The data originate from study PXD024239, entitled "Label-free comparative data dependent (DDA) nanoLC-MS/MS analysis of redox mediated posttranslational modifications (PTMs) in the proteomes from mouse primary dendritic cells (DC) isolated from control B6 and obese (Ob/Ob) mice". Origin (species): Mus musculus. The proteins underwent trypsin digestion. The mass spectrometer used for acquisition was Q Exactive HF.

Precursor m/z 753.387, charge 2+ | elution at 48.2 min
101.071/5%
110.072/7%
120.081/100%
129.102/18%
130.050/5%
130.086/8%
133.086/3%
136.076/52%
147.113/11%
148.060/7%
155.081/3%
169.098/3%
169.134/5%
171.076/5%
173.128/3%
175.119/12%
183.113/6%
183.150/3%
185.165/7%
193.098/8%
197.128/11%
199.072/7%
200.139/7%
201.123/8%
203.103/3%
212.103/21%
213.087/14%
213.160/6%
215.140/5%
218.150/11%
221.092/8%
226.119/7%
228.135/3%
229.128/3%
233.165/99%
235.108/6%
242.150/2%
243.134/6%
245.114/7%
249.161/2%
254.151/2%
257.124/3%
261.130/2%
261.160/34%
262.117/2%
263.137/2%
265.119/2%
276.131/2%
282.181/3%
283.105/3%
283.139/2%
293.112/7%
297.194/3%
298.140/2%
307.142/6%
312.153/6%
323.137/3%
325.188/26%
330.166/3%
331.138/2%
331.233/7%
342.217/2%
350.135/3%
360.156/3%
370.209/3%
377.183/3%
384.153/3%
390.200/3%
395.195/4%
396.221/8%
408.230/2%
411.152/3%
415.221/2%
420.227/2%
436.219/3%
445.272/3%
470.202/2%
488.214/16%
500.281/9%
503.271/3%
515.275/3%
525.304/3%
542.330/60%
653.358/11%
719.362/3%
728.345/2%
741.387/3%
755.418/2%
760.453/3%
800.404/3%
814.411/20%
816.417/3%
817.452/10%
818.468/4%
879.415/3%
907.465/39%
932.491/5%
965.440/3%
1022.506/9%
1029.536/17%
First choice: FLESPDFQPNIAK (99%)
Mods: none; Calculated mass: 1504.7562 Da; Explained intensity: 59%; Bond coverage: 10 of 12; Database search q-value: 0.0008
Fragment matches:
  147.113 y1
  218.150 y2
  331.233 y3
  445.272 y4
  542.330 y5
  817.452 y7
  932.491 y8
  1029.536 y9
  515.275 y9^2
  261.160 b2
  390.200 b3
  129.102 y1-18
  130.086 y1-17
  200.139 y2-18
  201.123 y2-17
  525.304 y5-17
  653.358 y6-17
  233.165 a2
  212.103 int PN
  213.087 int PD
  215.140 int LE-28
  226.119 int QP
  228.135 int NI
  243.134 int LE
  312.153 int LES-18
  325.188 int PNI
  330.166 int LES
  360.156 int PDF
  396.221 int PNIA
  488.214 int PDFQ
  101.071 immonium Q
  120.081 immonium F